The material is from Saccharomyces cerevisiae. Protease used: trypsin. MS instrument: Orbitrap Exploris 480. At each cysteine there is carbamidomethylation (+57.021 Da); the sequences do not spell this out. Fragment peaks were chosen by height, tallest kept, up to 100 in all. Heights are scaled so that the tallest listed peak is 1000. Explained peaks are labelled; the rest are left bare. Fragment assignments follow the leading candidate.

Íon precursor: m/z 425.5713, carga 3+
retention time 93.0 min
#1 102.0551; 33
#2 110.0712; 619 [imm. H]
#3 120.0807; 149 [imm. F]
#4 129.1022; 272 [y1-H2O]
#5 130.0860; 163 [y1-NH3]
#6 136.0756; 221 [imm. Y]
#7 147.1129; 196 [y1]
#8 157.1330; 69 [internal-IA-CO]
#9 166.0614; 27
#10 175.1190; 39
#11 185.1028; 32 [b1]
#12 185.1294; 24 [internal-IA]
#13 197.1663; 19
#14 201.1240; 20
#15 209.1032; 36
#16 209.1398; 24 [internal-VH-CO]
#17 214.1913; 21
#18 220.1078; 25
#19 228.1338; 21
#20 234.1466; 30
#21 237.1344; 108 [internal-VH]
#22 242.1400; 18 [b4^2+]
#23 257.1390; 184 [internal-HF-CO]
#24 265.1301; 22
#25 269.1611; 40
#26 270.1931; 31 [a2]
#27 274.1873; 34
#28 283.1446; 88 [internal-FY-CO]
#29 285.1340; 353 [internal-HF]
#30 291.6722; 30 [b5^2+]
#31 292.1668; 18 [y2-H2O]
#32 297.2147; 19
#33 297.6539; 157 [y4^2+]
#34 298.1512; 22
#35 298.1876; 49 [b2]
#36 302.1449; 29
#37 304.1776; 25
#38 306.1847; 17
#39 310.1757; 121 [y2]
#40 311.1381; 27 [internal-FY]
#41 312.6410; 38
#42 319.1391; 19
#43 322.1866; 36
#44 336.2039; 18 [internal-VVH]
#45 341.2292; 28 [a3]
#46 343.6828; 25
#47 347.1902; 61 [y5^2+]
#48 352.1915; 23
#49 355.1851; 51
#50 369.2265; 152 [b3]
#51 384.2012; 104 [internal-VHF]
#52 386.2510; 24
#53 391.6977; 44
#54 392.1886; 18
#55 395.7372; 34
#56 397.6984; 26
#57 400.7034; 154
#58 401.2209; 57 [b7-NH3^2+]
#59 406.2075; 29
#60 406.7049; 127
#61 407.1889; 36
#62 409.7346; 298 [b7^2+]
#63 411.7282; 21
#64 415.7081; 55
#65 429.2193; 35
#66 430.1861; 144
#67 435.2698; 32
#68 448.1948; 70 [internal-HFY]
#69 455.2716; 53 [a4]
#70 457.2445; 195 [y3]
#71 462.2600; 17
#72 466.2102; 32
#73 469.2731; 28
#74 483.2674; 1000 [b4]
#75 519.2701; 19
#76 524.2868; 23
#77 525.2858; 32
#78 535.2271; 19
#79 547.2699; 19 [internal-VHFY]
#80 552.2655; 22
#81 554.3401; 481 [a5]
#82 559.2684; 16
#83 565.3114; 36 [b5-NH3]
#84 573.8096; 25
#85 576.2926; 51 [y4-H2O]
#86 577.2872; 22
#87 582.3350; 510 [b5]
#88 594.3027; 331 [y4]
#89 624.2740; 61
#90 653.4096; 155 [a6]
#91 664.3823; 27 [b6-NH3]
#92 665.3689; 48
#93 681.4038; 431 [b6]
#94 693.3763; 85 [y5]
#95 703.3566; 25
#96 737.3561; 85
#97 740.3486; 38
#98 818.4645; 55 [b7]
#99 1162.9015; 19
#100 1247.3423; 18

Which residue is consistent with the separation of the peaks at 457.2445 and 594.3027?
gap=137.0582; residue=histidine (H); residue mass=137.0589

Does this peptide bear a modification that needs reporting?
Yes, this peptide has formylation on the N-terminus.

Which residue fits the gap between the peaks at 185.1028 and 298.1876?
Spacing 113.0848 -> leucine or isoleucine (L/I), residue mass 113.0841.

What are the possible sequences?
[Formyl]-RIANVVHFYK
Estimated confidence: 85%
Other possibilities: something else (15%)

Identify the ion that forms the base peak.
You are looking at b4 at m/z 483.2674, which corresponds to the first 4 residues (RIAN), charge 1+.